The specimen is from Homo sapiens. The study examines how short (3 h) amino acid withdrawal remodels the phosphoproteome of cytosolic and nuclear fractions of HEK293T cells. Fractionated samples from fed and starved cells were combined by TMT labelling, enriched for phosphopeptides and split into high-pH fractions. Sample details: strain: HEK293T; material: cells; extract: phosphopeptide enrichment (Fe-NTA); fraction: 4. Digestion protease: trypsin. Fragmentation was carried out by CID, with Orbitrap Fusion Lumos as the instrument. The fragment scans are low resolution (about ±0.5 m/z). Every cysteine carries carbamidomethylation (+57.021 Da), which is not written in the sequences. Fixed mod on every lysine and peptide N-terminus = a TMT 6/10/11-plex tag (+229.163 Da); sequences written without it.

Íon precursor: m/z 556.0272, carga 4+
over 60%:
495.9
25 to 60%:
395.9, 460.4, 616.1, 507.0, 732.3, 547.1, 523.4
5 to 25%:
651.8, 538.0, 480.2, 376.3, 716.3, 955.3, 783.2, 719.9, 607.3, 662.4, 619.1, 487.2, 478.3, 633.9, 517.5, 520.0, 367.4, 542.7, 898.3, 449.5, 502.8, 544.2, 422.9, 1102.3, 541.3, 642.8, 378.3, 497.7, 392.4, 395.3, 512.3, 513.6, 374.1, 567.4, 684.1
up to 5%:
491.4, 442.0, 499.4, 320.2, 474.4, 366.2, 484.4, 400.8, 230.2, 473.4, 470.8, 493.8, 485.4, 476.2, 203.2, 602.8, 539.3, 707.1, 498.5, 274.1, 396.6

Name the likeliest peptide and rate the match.
DS[Phospho]DGVDGFEAEGKK (near certain, 99%)

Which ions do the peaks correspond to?
y1 376.3, y3^2+ 395.9, y4^2+ 460.4, b7^2+ 478.3, y9^3+ 480.2, y5^2+ 495.9, b8-H3PO4^2+ 502.8, b2 512.3, b9-H3PO4^2+ 567.4, b10-H3PO4^2+ 602.8, b9-H2O^2+ 607.3, b9^2+ 616.1, y7^2+ 633.9, b10^2+ 651.8, y8^2+ 662.4, b4 684.1, b11^2+ 716.3, y9^2+ 719.9, b5 783.2, b6 898.3, b7 955.3, b8 1102.3

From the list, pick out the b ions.
b2, b4, b5, b6, b7, b8, b9, b10 and b11.

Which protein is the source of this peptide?
Zinc finger RNA-binding protein (ZFR, Q96KR1), residues 1053 to 1066.

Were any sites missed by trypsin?
missed=1; after K13.

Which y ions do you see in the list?
y1, y3, y4, y5, y7, y8 and y9.